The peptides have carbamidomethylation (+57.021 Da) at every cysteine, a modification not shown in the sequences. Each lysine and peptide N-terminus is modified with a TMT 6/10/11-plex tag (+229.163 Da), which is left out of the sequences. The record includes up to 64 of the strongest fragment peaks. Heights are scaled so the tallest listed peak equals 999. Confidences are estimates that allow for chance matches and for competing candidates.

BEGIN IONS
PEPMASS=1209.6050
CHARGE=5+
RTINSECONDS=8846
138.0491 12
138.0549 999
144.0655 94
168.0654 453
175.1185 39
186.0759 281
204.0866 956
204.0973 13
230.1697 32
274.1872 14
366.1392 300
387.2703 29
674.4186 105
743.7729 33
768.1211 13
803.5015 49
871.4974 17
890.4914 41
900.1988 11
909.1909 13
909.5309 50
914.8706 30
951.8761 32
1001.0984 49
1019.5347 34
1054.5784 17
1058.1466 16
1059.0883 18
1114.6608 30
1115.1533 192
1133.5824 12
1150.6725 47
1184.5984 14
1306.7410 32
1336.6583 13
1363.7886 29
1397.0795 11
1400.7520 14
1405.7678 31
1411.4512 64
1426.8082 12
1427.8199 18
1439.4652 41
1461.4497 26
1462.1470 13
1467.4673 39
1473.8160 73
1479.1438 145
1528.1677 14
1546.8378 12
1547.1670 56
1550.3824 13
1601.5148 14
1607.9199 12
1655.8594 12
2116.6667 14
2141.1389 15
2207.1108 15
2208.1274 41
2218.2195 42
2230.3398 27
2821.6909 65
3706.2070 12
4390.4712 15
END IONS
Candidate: ESKPLTAQQTTKLDAPTNLQFVNETDSTVLVR, glycosylated (about 1810 Da of glycan, composition uncertain), taking the precursor as the M+2 isotope peak 90%
Peak annotations:
- y1, 175.1185
- y2, 274.1872
- y3, 387.2703
- y6, 674.4186
- y8, 890.4914
- y9, 1019.5347
- y10, 1133.5824
- b3, 803.5015
- b12++, 1001.0984
- b14++, 1115.1533
- b14+++, 743.7729
- b15++, 1150.6725
- b18++, 1306.7410
- b18+++, 871.4974
- b19+++, 909.1909
- b20+++, 951.8761
- b22++, 1550.3824
- HexNAc fragment oxonium, 138.0549
- HexNAc fragment oxonium, 144.0655
- HexNAc-2H2O oxonium, 168.0654
- HexNAc-H2O oxonium, 186.0759
- HexNAc oxonium, 204.0866
- HexHexNAc oxonium, 366.1392
- Y0+++, 1411.4512
- Y1+++, 1479.1438
- Y2+++, 1546.8378
- Y0++, 2116.6667
- Y1++, 2218.2195
- intact tag, 230.1697
- Y2+++ iso1, 1547.1670

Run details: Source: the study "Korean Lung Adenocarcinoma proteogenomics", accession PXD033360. The specimen is from Homo sapiens. Sample conditions: material: lung tissue; clinical group: never-smoker lung adenocarcinoma without EGFR or ALK alteration; extract: tryptic peptides, high-pH reversed-phase fraction, global proteome; fraction: 18. Digestion protease: trypsin. Fragmentation was carried out by HCD, with Q Exactive as the instrument.